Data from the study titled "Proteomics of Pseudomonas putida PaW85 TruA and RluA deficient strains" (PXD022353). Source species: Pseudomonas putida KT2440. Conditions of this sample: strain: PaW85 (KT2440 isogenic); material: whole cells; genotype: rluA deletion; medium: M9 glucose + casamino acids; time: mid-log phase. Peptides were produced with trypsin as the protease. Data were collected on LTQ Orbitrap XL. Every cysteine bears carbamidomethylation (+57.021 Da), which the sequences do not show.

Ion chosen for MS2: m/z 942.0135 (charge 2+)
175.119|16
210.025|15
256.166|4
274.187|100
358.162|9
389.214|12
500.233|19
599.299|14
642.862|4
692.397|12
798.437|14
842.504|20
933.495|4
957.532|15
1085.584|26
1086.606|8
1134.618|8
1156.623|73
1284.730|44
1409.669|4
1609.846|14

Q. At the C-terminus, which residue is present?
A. Arginine (R).

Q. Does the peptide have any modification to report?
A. The answer is no.

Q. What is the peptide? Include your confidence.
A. AALEDVKAQDIQVIDVR [99%]

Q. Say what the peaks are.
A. y1 at 175.119, b3 at 256.166, y2 at 274.187, internal LED at 358.162, y3 at 389.214, b5 at 500.233, b6 at 599.299, y11++ at 642.862, y12++ at 692.397, b8 at 798.437, y7 at 842.504, prec-NH3++ at 933.495, y8 at 957.532, y9 at 1085.584, y10 at 1156.623, y11 at 1284.730, b15 at 1609.846

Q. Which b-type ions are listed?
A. b3, b5, b6, b8 and b15.

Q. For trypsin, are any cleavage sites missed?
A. The number of missed sites is 1: after K7.

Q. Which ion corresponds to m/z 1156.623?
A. The signal at m/z 1156.623 is annotated y10: the last 10 residues (AQDIQVIDVR), charge 1+.

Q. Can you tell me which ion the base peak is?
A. The ion at m/z 274.187 is y2, corresponding to the last 2 residues (VR), charge 1+.